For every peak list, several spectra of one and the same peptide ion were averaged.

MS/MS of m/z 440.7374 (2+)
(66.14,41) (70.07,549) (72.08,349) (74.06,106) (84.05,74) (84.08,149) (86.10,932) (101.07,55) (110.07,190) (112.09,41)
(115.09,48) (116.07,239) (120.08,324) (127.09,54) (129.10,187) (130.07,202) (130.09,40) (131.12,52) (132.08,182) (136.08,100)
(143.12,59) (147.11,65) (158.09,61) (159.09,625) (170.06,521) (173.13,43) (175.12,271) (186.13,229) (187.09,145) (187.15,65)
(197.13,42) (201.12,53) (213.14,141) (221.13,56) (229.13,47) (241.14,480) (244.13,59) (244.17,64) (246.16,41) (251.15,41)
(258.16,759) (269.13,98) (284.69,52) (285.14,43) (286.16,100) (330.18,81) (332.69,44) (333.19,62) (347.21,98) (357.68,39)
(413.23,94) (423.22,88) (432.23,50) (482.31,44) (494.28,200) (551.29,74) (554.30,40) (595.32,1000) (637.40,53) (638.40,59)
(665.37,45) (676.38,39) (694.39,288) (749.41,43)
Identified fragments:
m/z 175.12: y(1) +R
m/z 246.16: y(2) +A
m/z 347.21: y(3) +T
m/z 494.28: y(4) +F
m/z 595.32: y(5) +T
m/z 694.39: y(6) +V
m/z 286.16: b(2) +WV
m/z 158.09: y(1)-17
m/z 229.13: y(2)-17
m/z 330.18: y(3)-17
m/z 676.38: y(6)-18
m/z 258.16: a(2)
m/z 432.23: prec-17^2+
m/z 173.13: internal-VT-28
m/z 201.12: internal-VT
m/z 72.08: imm(V)
m/z 74.06: imm(T)
m/z 112.09: imm(R-17)
m/z 120.08: imm(F)
m/z 159.09: imm(W)
Candidates, best first:
- WVTFTAR | 0.99
Modified residues: none
Elemental formula: C42H61N11O10
Matched intensity: 44%
From protein: Putative Lon protease homolog (ycbZ, P75867)
Species: Escherichia coli
Residues whose order the peaks leave open: none

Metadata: Species of origin: Escherichia coli. Which fragmentation method? HCD.